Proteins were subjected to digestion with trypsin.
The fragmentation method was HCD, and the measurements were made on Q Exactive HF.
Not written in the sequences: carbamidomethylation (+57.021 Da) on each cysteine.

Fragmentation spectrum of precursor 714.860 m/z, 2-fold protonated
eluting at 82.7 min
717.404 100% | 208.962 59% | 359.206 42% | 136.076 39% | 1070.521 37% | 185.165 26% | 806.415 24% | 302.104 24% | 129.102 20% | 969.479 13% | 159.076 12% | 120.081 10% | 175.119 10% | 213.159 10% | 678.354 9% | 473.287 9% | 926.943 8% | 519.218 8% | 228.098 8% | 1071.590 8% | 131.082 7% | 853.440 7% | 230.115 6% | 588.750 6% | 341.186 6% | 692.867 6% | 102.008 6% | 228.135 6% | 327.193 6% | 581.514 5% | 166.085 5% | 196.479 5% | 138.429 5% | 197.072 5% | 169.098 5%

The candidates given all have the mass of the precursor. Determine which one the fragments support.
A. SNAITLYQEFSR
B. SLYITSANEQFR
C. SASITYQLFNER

Answer: C

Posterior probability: 99%
What each peak is: immonium F at 120.081, a2+ at 131.082, immonium Y at 136.076, b2+ at 159.076, y1+ at 175.119, b3-H2O+ at 228.098, y5+ at 678.354, y6+ at 806.415, y7+ at 969.479, y8+ at 1070.521